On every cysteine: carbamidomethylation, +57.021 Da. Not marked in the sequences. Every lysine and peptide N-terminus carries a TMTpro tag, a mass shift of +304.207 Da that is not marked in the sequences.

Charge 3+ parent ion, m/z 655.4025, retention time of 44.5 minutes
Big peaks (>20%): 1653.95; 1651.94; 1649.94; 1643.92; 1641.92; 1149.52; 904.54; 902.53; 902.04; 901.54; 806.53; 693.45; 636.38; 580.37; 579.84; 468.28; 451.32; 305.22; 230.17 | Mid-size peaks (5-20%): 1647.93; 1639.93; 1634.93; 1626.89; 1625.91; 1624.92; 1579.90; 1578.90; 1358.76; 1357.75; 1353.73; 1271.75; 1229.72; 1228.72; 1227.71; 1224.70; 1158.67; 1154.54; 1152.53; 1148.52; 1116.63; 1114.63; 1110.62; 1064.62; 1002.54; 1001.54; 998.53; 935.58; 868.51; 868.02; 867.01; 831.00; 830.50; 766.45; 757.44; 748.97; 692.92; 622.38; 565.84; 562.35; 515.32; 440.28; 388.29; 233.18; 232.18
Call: YKEELIEK
Est. probability: 99%
Lower-ranked matches: none in contention
PTMs: only the fixed ones; Monoisotopic mass: 1963.1812 Da; Precursor mass error: +2.3 ppm; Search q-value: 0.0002; Source protein: Ribosomal protein uL24-like (RPL26L1, Q9UNX3); Protein positions: 135-142; Organism: Homo sapiens; Order not shown by the fragments: none
Fragment annotation: 451.32 (y1), 580.37 (y2), 693.45 (y3), 806.53 (y4), 935.58 (y5), 1064.62 (y6), 748.97 (y7++), 468.28 (b1), 515.32 (b3++), 1158.67 (b4), 579.84 (b4++), 1271.75 (b5), 636.38 (b5++), 692.92 (b6++), 757.44 (b7++), 562.35 (y2-H2O), 440.28 (a1), 305.22 (intact tag)

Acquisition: The material is from Homo sapiens. Sample details: material: cells. The protease here was trypsin. Fragmentation used: HCD.